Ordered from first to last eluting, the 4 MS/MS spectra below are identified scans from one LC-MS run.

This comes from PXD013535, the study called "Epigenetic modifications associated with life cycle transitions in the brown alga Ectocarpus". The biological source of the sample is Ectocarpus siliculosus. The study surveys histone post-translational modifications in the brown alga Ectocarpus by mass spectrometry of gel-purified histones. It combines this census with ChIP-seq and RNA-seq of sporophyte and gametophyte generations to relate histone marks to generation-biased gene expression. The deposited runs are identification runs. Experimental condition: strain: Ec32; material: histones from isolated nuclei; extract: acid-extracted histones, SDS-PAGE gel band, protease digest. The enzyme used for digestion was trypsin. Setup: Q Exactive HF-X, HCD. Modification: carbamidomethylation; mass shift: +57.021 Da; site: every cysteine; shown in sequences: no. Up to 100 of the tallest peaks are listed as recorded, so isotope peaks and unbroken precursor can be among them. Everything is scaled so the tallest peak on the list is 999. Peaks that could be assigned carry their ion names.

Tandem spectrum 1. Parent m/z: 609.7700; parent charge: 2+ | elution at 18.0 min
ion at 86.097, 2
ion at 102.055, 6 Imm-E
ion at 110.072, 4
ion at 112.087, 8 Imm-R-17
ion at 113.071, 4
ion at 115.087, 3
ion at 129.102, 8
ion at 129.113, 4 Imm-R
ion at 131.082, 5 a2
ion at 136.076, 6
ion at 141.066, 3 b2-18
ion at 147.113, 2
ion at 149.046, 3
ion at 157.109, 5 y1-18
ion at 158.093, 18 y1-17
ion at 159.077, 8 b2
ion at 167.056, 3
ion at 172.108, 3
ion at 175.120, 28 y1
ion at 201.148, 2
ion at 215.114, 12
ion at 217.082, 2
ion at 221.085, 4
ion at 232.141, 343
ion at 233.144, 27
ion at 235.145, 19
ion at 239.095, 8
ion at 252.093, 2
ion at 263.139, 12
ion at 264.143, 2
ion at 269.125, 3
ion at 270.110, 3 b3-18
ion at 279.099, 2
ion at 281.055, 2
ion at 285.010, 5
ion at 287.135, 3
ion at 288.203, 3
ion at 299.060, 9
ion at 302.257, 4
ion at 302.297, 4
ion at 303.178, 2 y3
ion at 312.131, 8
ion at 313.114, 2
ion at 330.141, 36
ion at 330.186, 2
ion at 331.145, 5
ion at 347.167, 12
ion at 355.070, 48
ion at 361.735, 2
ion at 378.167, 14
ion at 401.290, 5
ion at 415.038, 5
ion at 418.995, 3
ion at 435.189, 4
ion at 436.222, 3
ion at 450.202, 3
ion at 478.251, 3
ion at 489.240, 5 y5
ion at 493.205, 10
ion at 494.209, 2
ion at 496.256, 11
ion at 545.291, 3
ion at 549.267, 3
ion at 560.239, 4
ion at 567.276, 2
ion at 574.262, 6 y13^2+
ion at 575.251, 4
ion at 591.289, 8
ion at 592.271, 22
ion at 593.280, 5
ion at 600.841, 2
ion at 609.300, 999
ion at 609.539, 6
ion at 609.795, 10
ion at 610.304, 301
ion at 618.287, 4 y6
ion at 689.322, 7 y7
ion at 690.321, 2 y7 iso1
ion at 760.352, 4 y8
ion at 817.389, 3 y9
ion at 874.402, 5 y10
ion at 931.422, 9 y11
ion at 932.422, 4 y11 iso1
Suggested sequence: ASEGGGAAEGEGAR (confidence 0.90)
Chemical formula: C46H75N17O22
Precursor mass error: -1.5 ppm
Cleavages seen: 11 of 13
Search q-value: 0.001
Residues the ladder does not order: G10-E11, G12-A13

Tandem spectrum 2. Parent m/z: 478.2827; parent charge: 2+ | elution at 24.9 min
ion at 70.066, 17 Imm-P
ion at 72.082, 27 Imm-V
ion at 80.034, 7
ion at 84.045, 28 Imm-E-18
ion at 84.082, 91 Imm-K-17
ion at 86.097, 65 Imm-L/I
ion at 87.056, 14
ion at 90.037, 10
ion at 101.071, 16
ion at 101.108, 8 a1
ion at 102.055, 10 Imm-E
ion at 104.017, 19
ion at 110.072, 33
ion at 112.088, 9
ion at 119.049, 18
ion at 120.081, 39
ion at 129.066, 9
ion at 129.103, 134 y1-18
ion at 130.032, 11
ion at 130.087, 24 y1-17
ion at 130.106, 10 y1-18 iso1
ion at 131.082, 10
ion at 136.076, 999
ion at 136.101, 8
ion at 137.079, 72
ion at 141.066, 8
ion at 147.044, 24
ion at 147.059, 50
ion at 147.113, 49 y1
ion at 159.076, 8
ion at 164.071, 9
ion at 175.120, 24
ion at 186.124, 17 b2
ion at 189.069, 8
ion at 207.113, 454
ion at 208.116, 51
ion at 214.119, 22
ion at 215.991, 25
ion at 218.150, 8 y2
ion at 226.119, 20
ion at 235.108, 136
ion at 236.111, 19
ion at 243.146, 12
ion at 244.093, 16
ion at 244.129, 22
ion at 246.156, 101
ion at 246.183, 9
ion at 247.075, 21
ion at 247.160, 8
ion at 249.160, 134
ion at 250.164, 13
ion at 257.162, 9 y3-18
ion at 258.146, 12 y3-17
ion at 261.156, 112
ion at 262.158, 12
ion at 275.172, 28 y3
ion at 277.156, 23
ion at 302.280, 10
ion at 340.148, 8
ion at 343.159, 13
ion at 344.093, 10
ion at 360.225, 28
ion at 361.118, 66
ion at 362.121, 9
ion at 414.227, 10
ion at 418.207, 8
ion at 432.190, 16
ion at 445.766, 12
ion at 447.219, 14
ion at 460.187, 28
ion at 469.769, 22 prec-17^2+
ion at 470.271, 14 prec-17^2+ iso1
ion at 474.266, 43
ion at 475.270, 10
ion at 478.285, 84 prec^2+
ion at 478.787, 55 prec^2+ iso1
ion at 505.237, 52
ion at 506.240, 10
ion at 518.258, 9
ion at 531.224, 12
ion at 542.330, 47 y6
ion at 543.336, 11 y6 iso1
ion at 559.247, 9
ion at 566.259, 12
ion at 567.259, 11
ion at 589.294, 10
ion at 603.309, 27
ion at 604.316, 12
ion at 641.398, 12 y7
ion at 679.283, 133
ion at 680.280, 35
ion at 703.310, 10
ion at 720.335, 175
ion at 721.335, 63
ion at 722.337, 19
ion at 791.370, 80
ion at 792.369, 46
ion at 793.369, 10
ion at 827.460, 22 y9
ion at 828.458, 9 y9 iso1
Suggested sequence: KGEVPGIGAK (confidence 0.90)
Chemical formula: C42H74N12O13
Precursor mass error: +1.1 ppm
Cleavages seen: 7 of 9
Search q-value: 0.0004
Residues the ladder does not order: P5-I7
Likely also present: AVHEEFQAAGDQK [z=3] - y4 447.219, y5 518.258, b5 566.259, y6 589.294

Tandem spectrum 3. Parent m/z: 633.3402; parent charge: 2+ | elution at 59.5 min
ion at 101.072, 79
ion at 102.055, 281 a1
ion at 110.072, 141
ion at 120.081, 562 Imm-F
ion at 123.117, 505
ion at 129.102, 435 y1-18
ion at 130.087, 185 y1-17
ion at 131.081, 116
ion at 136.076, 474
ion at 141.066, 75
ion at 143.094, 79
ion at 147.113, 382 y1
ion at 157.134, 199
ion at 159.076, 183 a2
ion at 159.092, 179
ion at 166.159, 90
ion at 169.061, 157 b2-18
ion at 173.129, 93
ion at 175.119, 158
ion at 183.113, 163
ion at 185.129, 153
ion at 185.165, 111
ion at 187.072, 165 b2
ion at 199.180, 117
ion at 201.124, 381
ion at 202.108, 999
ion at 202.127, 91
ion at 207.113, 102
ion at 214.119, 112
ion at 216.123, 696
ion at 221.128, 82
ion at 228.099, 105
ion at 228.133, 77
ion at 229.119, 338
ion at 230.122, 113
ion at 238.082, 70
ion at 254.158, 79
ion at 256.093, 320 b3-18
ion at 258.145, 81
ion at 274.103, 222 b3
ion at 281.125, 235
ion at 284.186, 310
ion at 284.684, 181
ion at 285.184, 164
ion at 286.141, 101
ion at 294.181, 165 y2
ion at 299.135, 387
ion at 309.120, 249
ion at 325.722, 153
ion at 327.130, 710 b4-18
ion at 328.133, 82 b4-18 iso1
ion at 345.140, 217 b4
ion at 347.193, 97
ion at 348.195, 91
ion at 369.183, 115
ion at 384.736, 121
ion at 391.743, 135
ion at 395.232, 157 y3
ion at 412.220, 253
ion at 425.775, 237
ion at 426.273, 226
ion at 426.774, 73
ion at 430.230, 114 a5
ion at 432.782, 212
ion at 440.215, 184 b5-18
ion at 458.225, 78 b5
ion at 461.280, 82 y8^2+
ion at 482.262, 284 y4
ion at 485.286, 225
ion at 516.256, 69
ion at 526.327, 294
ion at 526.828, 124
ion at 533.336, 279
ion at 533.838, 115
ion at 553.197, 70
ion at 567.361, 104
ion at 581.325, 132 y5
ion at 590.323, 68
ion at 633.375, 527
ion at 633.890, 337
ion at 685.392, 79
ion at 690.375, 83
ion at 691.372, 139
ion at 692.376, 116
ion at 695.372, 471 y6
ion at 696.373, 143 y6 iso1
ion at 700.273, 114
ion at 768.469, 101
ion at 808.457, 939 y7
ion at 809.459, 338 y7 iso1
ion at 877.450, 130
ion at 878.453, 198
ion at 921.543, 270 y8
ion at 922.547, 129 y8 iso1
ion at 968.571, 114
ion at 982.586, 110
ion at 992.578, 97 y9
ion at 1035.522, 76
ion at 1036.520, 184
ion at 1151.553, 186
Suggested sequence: EGSAIINVSTFK (confidence 0.99)
Chemical formula: C56H92N14O19
Precursor mass error: -0.4 ppm
Cleavages seen: 10 of 11
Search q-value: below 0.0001
Residues the ladder does not order: E1-G2

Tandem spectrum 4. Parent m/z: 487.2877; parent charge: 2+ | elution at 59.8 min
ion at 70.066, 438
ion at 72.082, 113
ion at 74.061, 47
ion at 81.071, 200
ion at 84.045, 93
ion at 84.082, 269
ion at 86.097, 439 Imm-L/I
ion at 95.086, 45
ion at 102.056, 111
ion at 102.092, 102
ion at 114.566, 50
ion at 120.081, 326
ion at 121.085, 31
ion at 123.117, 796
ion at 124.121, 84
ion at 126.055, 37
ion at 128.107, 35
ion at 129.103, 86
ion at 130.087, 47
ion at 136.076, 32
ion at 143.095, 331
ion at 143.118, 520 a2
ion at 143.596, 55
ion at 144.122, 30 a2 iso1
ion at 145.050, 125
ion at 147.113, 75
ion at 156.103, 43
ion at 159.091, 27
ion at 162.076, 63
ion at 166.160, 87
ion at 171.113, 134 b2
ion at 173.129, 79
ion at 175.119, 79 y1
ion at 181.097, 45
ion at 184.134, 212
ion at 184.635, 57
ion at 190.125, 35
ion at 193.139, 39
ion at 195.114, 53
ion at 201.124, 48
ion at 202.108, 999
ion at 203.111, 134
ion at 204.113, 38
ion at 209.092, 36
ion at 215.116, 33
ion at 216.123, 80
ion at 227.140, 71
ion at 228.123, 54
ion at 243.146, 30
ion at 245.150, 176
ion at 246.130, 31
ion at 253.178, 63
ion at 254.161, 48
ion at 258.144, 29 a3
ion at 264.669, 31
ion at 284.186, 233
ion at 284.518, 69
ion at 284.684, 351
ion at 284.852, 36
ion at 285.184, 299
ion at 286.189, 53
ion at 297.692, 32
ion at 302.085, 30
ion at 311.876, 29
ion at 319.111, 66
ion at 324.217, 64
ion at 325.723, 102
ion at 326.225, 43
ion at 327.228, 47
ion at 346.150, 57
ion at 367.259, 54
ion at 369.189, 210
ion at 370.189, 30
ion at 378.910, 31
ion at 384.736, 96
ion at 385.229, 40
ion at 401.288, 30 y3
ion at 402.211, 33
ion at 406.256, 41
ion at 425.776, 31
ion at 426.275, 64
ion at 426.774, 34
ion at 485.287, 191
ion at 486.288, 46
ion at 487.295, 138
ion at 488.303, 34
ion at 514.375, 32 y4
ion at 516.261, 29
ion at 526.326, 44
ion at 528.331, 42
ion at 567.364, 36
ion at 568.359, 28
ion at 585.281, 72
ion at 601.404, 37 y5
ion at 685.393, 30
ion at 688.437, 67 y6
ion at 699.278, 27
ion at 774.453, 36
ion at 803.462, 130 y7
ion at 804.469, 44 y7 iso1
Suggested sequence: GIDSSILLR (confidence 0.99)
Chemical formula: C42H76N12O14
Precursor mass error: +0.5 ppm
Cleavages seen: 6 of 8
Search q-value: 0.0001
Residues the ladder does not order: G1-I2